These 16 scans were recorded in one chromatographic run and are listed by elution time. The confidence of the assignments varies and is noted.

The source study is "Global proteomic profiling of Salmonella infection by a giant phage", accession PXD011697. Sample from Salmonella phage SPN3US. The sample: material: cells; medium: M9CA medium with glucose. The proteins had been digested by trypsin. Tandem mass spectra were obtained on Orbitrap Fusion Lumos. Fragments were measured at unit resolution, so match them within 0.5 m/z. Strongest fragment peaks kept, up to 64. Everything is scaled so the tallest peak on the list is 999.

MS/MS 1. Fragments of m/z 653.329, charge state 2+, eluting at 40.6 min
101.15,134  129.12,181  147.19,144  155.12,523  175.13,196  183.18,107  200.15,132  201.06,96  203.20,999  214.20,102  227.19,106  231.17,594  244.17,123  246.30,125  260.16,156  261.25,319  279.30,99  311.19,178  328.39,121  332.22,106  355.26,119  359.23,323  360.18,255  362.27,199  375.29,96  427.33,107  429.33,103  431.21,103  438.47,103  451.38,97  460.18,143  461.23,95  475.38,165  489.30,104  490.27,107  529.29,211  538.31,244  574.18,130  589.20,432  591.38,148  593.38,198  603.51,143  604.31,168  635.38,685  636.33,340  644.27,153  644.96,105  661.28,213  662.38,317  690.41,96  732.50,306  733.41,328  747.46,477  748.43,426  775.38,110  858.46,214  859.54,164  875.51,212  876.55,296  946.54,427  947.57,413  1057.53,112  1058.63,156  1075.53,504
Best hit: VMQ[Deamidated]AQGSQLTNK
Probability: 0.70
Alternatives: VMQAQGSQ[Deamidated]LTNK (0.15); VMQAQ[Deamidated]GSQLTNK (0.10)
Localization is not certain.
Assigned peaks for the leading candidate: 147.19 -> y1, 261.25 -> y2, 362.27 -> y3, 475.38 -> y4, 603.51 -> y5, 690.41 -> y6, 747.46 -> y7, 875.51 -> y8, 438.47 -> y8^2+, 946.54 -> y9, 1075.53 -> y10, 538.31 -> y10^2+, 231.17 -> b2, 360.18 -> b3, 431.21 -> b4, 129.12 -> y1-18, 244.17 -> y2-17, 858.46 -> y8-17, 1057.53 -> y10-18, 203.20 -> a2, 332.22 -> a3, 644.27 -> prec-18^2+

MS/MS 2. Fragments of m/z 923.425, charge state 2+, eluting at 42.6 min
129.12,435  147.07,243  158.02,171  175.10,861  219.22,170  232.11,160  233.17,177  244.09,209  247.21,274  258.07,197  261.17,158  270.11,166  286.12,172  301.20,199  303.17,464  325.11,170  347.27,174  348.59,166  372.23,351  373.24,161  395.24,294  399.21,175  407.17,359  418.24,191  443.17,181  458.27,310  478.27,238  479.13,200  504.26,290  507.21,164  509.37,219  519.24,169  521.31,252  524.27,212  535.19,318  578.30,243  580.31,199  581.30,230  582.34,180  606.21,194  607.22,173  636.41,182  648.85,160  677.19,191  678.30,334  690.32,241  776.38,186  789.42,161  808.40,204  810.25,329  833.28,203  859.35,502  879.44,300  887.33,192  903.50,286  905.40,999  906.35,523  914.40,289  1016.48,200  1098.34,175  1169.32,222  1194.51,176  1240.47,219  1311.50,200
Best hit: KGWYAAATYC[Carbamidomethyl]NTPEGR via the M+1 peak
Probability: 0.60
Alternatives: KGWYAAATYC[Carbamidomethyl]N[Deamidated]TPEGR (0.35)
A deamidated peptide is hard to tell from a heavier isotope of the unmodified one.
Assigned peaks for the leading candidate: 175.10 -> y1, 232.11 -> y2, 458.27 -> y4, 833.28 -> y7, 859.35 -> y15^2+, 372.23 -> b3, 535.19 -> b4, 606.21 -> b5, 677.19 -> b6, 507.21 -> a4, 578.30 -> a5, 158.02 -> a2 or y1-17

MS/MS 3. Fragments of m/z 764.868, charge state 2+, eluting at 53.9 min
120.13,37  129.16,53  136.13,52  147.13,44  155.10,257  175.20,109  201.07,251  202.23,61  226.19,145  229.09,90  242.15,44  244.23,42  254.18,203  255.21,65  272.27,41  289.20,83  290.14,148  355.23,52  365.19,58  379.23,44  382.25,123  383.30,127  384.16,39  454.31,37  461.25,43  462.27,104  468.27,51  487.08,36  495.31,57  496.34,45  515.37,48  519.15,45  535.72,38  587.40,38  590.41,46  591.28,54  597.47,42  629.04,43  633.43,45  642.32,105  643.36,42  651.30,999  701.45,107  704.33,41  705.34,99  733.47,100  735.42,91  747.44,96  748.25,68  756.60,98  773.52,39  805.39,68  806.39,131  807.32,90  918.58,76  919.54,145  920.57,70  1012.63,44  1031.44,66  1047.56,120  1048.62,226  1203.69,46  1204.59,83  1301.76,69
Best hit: EVPGVQLTNEGDN[Deamidated]R
Probability: 0.65
Alternatives: EVPGVQLTN[Deamidated]EGDNR (0.25)
Localization is not certain.
Assigned peaks for the leading candidate: 175.20 -> y1, 290.14 -> y2, 462.27 -> y4, 591.28 -> y5, 705.34 -> y6, 806.39 -> y7, 919.54 -> y8, 1047.56 -> y9, 1203.69 -> y11, 651.30 -> y12^2+, 229.09 -> b2, 383.30 -> b4, 272.27 -> y2-18, 365.19 -> b4-18, 201.07 -> a2, 355.23 -> a4, 454.31 -> a5, 384.16 -> b4 iso1

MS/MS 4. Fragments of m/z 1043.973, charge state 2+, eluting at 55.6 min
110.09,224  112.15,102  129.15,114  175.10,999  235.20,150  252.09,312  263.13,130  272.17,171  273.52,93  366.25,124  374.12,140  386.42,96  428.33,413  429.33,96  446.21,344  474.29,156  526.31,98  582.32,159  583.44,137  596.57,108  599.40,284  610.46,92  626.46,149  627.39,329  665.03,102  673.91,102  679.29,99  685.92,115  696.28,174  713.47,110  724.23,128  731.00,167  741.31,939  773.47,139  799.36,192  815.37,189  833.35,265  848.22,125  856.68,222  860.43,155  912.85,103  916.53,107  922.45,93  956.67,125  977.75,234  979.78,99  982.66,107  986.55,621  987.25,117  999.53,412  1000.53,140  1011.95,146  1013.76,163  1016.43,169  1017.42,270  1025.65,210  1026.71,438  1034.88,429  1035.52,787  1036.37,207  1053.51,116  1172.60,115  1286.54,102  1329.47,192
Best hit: DFLNHNPTNPSW[Dioxidation]ADRDR
Probability: 0.85
Assigned peaks: 175.10 -> y1, 446.21 -> y3, 673.91 -> y11^2+, 731.00 -> y12^2+, 799.36 -> y13^2+, 912.85 -> y15^2+, 986.55 -> y16^2+, 263.13 -> b2, 627.39 -> b5, 741.31 -> b6, 1053.51 -> b9, 272.17 -> y2-18, 833.35 -> y6-17, 1016.43 -> y8-18, 1017.42 -> y8-17, 724.23 -> b6-17, 922.45 -> b8-17, 235.20 -> a2, 1034.88 -> prec-18^2+, 110.09 -> imm. H

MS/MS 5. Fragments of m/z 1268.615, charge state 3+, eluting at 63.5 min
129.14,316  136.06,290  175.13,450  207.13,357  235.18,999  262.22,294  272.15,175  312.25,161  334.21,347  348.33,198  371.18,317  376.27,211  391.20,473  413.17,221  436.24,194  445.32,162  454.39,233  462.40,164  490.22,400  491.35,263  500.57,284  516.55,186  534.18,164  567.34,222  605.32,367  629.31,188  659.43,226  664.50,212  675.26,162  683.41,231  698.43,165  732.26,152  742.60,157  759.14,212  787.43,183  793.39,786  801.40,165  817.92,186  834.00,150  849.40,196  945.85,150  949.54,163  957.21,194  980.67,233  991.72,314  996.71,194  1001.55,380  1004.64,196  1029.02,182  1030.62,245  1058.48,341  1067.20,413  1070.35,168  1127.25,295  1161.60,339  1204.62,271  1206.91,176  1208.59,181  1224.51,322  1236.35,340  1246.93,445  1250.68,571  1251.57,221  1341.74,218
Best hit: AYVGVDPVKEPIPVRPTAHYTM[Oxidation]GGIETDQNC[Carbamidomethyl]ESR via the M+1 peak
Probability: 0.90
Assigned peaks: 175.13 -> y1, 262.22 -> y2, 793.39 -> y6, 1251.57 -> y10, 1001.55 -> y26^3+, 1067.20 -> y28^3+, 235.18 -> b2, 334.21 -> b3, 490.22 -> b5, 605.32 -> b6, 801.40 -> b8, 1058.48 -> b10, 945.85 -> b18^2+, 534.18 -> y4-17, 1250.68 -> b12-18, 207.13 -> a2, 1030.62 -> a10, 391.20 -> y3 or b4, 683.41 -> b13^2+ or y12^2+, 136.06 -> imm. Y

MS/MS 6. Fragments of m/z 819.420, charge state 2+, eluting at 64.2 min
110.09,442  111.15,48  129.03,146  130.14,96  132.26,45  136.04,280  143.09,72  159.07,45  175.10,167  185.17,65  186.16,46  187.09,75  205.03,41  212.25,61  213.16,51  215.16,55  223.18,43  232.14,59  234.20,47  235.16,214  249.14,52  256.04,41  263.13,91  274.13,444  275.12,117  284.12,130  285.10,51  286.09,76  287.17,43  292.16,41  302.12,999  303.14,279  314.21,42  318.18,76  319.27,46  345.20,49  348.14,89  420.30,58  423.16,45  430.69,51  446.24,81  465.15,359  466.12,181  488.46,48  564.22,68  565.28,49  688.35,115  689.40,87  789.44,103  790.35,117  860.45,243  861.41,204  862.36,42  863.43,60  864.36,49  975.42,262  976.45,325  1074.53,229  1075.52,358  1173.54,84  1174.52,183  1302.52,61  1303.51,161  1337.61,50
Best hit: DWYVVDATGK[Carbamidomethyl]TLGR
Probability: 0.70
Assigned peaks: 175.10 -> y1, 232.14 -> y2, 345.20 -> y3, 446.24 -> y4, 688.35 -> y6, 789.44 -> y7, 860.45 -> y8, 430.69 -> y8^2+, 975.42 -> y9, 488.46 -> y9^2+, 1074.53 -> y10, 1173.54 -> y11, 302.12 -> b2, 465.15 -> b3, 564.22 -> b4, 215.16 -> y2-17, 284.12 -> b2-18, 1174.52 -> b10-18, 274.13 -> a2, 136.04 -> imm. Y, 159.07 -> imm. W

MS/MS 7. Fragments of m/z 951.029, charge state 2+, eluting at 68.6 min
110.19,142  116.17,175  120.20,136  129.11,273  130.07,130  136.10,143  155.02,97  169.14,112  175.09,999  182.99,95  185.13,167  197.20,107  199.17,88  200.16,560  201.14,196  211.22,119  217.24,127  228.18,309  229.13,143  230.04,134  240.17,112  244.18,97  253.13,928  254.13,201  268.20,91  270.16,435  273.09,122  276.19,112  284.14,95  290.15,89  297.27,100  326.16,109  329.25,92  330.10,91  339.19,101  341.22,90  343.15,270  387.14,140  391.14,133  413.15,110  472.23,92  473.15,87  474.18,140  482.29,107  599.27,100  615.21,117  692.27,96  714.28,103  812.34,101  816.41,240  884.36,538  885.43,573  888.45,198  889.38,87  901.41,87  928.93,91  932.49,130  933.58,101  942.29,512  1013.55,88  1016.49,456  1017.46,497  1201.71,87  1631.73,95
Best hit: LRPMTGLDKPVAAFLDR via the M+1 peak
Probability: 0.85
Assigned peaks: 175.09 -> y1, 290.15 -> y2, 692.27 -> y6, 888.45 -> y8, 1016.49 -> y9, 816.41 -> y15^2+, 270.16 -> b2, 599.27 -> b5, 884.36 -> b8, 273.09 -> y2-17, 253.13 -> b2-17, 339.19 -> a3, 942.29 -> prec-17^2+, 120.20 -> imm. F, 889.38 -> y8 iso1

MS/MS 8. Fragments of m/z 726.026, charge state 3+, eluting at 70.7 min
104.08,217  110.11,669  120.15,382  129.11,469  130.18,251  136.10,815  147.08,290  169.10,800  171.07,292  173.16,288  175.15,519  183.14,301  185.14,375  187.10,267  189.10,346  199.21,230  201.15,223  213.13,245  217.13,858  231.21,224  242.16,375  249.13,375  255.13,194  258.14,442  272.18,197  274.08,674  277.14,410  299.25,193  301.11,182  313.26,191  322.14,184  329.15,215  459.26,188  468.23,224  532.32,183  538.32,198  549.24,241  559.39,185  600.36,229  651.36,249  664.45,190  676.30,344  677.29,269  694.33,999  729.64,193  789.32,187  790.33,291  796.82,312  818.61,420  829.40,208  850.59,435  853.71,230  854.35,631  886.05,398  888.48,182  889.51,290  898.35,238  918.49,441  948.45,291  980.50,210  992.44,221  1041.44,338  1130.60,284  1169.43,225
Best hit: SEGMAGNAEAVILREDM[Oxidation]LPR via the M+1 peak
Probability: 0.99
Assigned peaks: 175.15 -> y1, 272.18 -> y2, 532.32 -> y4, 729.64 -> y12^2+, 850.59 -> y15^2+, 886.05 -> y16^2+, 217.13 -> b2, 274.08 -> b3, 918.49 -> b10, 1130.60 -> b12, 255.13 -> y2-17, 199.21 -> b2-18, 829.40 -> b9-18, 189.10 -> a2, 104.08 -> imm. M

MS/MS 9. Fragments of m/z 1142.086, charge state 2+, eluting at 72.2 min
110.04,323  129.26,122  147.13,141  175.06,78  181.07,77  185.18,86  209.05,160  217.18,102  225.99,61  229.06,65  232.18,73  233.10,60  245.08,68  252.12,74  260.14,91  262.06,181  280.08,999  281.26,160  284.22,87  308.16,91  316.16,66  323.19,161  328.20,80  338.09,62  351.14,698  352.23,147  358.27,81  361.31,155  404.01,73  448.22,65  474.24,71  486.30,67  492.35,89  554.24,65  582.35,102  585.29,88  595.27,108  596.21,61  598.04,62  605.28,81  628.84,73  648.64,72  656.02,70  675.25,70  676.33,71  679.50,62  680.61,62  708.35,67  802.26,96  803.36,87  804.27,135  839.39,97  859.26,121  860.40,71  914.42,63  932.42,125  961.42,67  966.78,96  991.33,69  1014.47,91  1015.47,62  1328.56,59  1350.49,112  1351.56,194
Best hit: AAHAPFISHPAAFC[Carbamidomethyl]QALMTLK via the M+1 peak
Probability: 0.99
Assigned peaks: 147.13 -> y1, 260.14 -> y2, 361.31 -> y3, 492.35 -> y4, 605.28 -> y5, 676.33 -> y6, 804.27 -> y7, 1350.49 -> y12, 966.78 -> y17^2+, 280.08 -> b3, 351.14 -> b4, 448.22 -> b5, 595.27 -> b6, 708.35 -> b7, 932.42 -> b9, 839.39 -> b16^2+, 961.42 -> b18^2+, 474.24 -> y4-18, 262.06 -> b3-18, 914.42 -> b9-18, 252.12 -> a3, 323.19 -> a4, 110.04 -> imm. H, 352.23 -> b4 iso1

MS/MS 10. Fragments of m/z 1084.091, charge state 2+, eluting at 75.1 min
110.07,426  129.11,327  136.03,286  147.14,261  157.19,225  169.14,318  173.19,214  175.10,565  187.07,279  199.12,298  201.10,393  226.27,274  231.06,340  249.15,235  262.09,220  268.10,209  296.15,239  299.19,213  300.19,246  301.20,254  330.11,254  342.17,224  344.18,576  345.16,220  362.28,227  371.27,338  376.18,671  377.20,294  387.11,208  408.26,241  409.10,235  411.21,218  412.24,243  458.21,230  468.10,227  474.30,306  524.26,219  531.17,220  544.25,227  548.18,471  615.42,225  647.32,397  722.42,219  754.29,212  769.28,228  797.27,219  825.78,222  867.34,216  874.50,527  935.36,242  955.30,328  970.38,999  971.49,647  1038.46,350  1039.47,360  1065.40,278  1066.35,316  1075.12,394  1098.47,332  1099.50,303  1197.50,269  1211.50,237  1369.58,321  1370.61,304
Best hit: FTLLNAHSAIQPLIVGDNSR via the M+1 peak
Probability: 0.99
Assigned peaks: 175.10 -> y1, 262.09 -> y2, 376.18 -> y3, 548.18 -> y5, 647.32 -> y6, 970.38 -> y9, 1098.47 -> y10, 1211.50 -> y11, 1369.58 -> y13, 249.15 -> b2, 362.28 -> b3, 797.27 -> b7, 955.30 -> b9, 531.17 -> y5-17, 231.06 -> b2-18, 344.18 -> b3-18, 867.34 -> b8-17, 769.28 -> a7, 110.07 -> imm. H, 971.49 -> y9 iso1, 1370.61 -> y13 iso1

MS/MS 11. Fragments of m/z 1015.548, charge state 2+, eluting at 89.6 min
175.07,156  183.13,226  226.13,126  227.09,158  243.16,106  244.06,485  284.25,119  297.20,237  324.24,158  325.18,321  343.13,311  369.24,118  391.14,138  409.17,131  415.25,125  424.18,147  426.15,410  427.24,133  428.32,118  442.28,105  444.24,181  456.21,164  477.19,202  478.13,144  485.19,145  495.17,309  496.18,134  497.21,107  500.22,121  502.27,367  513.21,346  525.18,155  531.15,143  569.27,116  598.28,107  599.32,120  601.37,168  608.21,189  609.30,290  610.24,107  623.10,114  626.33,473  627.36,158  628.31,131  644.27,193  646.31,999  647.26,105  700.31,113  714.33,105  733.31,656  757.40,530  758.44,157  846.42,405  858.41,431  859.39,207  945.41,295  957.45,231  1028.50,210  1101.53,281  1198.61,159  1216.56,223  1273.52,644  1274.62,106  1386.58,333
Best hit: ENVTSIIGN[Deamidated]GVVLSPSALMK
Probability: 0.98
Assigned peaks: 391.14 -> y3, 646.31 -> y6, 733.31 -> y7, 846.42 -> y8, 945.41 -> y9, 1101.53 -> y11, 1216.56 -> y12, 1273.52 -> y13, 1386.58 -> y14, 244.06 -> b2, 343.13 -> b3, 531.15 -> b5, 644.27 -> b6, 757.40 -> b7, 1198.61 -> y12-18, 227.09 -> b2-17, 426.15 -> b4-18, 513.21 -> b5-18, 626.33 -> b6-18, 444.24 -> b4 or y4-18, 427.24 -> b4-18 iso1, 627.36 -> b6-18 iso1, 647.26 -> y6 iso1, 758.44 -> b7 iso1, 1274.62 -> y13 iso1

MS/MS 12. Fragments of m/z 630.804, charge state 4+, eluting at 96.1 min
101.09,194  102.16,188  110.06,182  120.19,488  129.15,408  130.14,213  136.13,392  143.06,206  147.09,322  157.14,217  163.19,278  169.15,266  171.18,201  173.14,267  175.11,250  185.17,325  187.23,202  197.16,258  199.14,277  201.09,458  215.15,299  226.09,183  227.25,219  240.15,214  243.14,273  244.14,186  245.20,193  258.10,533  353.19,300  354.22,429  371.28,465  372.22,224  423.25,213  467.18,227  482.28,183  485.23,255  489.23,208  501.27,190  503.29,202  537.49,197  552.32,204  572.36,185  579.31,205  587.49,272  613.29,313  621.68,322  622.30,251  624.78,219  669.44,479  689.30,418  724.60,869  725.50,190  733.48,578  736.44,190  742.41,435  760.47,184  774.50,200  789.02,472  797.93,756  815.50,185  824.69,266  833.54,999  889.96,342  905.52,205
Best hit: Q[Deamidated]NQLEQLAEQYDELKHEFEK
Probability: 0.60
Alternatives: QNQLEQ[Deamidated]LAEQYDELKHEFEK (0.20); QN[Deamidated]QLEQLAEQYDELKHEFEK (0.20)
Localization is not certain.
Assigned peaks for the leading candidate: 147.09 -> y1, 423.25 -> y3, 552.32 -> y4, 689.30 -> y5, 669.44 -> y10^2+, 733.48 -> y11^2+, 833.54 -> y13^2+, 889.96 -> y14^2+, 485.23 -> b4, 742.41 -> b6, 129.15 -> y1-18, 226.09 -> b2-18, 467.18 -> b4-18, 797.93 -> y12^2+ or y19^3+, 110.06 -> imm. H, 120.19 -> imm. F, 136.13 -> imm. Y

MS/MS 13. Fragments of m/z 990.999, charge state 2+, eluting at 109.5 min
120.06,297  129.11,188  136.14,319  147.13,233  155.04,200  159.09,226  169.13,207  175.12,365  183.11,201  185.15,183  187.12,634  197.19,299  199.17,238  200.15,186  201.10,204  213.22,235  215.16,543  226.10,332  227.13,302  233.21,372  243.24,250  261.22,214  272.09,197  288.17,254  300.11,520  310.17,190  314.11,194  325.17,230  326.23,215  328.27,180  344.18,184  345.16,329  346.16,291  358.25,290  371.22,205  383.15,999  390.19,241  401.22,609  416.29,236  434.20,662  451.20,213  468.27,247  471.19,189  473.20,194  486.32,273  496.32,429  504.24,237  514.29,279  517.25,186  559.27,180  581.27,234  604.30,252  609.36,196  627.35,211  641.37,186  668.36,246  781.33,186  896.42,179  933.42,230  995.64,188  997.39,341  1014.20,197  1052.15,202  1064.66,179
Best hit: GELTIIEDLTDLSM[Oxidation]PW[Trp->Kynurenin]K
Probability: 0.85
Assigned peaks: 147.13 -> y1, 434.20 -> y3, 581.27 -> y4, 668.36 -> y5, 781.33 -> y6, 896.42 -> y7, 997.39 -> y8, 187.12 -> b2, 300.11 -> b3, 401.22 -> b4, 514.29 -> b5, 627.35 -> b6, 129.11 -> y1-18, 416.29 -> y3-18, 169.13 -> b2-18, 383.15 -> b4-18, 496.32 -> b5-18, 609.36 -> b6-18, 159.09 -> a2, 272.09 -> a3, 486.32 -> a5

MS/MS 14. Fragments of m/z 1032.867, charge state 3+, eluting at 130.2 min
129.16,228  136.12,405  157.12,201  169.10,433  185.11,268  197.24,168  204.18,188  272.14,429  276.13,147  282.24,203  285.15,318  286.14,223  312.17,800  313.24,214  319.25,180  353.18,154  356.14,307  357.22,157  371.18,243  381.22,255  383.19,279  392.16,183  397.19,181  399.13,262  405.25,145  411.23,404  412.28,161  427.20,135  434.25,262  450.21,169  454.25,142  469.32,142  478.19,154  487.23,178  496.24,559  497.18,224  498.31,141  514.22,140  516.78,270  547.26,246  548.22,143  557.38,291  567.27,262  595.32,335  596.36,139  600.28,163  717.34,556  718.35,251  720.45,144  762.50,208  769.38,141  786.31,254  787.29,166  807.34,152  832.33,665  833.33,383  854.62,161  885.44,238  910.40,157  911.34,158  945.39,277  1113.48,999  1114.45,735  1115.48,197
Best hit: GVQAMLDAVIDYLPSPVDVPAIN[Deamidated]GILDDGK
Probability: 0.98
Assigned peaks: 204.18 -> y2, 319.25 -> y3, 434.25 -> y4, 547.26 -> y5, 717.34 -> y7, 832.33 -> y8, 945.39 -> y9, 762.50 -> y15^2+, 854.62 -> y17^2+, 157.12 -> b2, 285.15 -> b3, 356.14 -> b4, 487.23 -> b5, 600.28 -> b6, 786.31 -> b8, 885.44 -> b9, 557.38 -> y11^2+ or b11^2+, 1113.48 -> y11 or b11, 136.12 -> imm. Y, 718.35 -> y7 iso1, 833.33 -> y8 iso1

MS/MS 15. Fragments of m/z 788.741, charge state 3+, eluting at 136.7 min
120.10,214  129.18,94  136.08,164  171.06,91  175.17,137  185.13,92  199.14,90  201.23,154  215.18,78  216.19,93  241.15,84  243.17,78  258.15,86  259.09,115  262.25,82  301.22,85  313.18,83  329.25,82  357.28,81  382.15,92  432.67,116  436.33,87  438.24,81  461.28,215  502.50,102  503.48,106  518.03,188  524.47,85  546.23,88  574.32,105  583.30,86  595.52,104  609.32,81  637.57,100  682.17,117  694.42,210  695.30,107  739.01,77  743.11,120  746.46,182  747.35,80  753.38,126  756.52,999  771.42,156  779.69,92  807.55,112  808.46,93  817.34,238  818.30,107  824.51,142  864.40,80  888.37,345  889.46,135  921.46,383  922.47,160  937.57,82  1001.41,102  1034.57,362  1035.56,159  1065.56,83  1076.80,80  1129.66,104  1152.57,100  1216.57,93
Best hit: no confident match

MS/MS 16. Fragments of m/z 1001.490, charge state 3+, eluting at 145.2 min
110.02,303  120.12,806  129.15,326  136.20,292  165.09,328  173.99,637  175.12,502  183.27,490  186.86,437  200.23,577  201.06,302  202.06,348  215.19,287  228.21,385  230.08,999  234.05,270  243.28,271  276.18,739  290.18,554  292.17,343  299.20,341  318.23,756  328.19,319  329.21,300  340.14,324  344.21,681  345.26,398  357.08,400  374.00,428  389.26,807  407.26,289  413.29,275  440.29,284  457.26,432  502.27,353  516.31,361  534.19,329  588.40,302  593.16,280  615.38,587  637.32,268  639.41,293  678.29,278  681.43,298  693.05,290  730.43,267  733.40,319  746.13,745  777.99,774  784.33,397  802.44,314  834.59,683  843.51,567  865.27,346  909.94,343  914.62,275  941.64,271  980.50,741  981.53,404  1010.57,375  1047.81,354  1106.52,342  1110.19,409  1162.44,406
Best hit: VW[Dioxidation]TDEESNQTIIAGM[Oxidation]GELHLDIIVDR
Probability: 0.85
Assigned peaks: 175.12 -> y1, 290.18 -> y2, 389.26 -> y3, 502.27 -> y4, 615.38 -> y5, 730.43 -> y6, 843.51 -> y7, 980.50 -> y8, 777.99 -> y14^2+, 834.59 -> y15^2+, 941.64 -> y17^2+, 1106.52 -> y20^2+, 318.23 -> b2, 534.19 -> b4, 440.29 -> b7^2+, 110.02 -> imm. H, 981.53 -> y8 iso1